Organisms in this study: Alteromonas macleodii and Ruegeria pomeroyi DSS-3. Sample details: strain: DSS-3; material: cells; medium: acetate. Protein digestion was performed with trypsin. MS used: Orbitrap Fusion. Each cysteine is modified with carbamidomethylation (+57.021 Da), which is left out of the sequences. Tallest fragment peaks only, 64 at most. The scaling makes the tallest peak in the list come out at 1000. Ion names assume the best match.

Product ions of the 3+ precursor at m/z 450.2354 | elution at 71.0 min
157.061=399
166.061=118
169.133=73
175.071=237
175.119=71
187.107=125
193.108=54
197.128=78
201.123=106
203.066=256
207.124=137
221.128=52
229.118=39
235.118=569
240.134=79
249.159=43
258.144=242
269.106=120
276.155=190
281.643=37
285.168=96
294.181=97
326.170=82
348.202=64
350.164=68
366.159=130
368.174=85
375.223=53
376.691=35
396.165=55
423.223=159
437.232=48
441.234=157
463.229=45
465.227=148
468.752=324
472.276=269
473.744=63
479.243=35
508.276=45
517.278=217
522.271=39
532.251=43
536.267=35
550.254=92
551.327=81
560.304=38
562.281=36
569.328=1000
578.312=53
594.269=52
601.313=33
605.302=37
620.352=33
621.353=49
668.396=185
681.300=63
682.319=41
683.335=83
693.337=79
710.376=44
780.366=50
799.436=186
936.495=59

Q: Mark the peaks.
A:
169.133  int. VP-CO
175.071  a2
197.128  int. VP
201.123  int. DL-CO
203.066  b2
207.124  int. PH-CO
229.118  int. DL
235.118  int. PH
258.144  y2-H2O
269.106  int. HM
276.155  y2
285.168  y5(2+)
294.181  int. VPP
326.170  int. DLP
348.202  int. LPH
366.159  int. PHM
368.174  int. HMV
375.223  y3
423.223  int. PPVE
463.229  int. DLPH
465.227  int. PHMV
468.752  y8(2+)
472.276  y4
479.243  int. LPHM
508.276  y9-H2O(2+)
517.278  y9(2+)
532.251  b5-H2O
562.281  int. PHMVP
569.328  y5
668.396  y6
681.300  b6
780.366  b7
799.436  y7
936.495  y8

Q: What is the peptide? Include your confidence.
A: SDLPHMVPPVEK
P(correct): 0.99

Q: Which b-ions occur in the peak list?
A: b2, b6 and b7.

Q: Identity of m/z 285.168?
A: Ion: y5(2+). m/z: 285.168. Corresponds to the last 5 residues (PPVEK), charge 2+.

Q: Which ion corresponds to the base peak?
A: Identity of m/z 569.328: y5 - the last 5 residues (PPVEK), charge 1+.